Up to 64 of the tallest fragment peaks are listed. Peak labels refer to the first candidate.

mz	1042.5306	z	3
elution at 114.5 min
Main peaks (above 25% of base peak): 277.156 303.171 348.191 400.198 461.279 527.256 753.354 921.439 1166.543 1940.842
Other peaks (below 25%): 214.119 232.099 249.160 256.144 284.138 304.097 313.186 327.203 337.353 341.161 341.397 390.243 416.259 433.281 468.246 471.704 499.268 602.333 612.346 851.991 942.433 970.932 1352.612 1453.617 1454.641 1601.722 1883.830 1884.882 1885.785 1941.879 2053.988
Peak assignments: internal-VN 214.119 | internal-LY-CO 249.160 | internal-PW-CO 256.144 | internal-LY 277.156 | internal-PW 284.138 | internal-VNV 313.186 | internal-NVL 327.203 | internal-GPW 341.161 | b3 348.191 | internal-WVN 400.198 | a4 433.281 | b4 461.279 | internal-WVNV 499.268 | y4 527.256 | y6 753.354 | y8 921.439 | y17++ 942.433 | y18++ 970.932 | y11 1166.543 | y13 1352.612 | y17 1883.830 | y18 1940.842 | y19 2053.988
Proposed sequence: ALYLLWVNVLGPWFTADSGTPAPEHNEK
Confidence: 0.90
Chemical formula: C147H213N35O41
Monoisotopic mass: 3124.5658 Da
Error: +1.3 ppm
Bond coverage: 10 of 27
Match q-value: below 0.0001
From protein: Transmembrane protein 208 (TMEM208, Q9BTX3)
Protein positions: 133-160
Observed mass: 3124.570 Da

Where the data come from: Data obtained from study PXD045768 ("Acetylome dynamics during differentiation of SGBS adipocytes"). The sample was obtained from Homo sapiens. Sample conditions: strain: SGBS; material: differentiating adipocytes (cells); treatment: adipogenic differentiation; extract: acetyl-lysine immunoaffinity enriched peptides. The enzyme used for digestion was trypsin. Spectra were acquired on Q Exactive HF.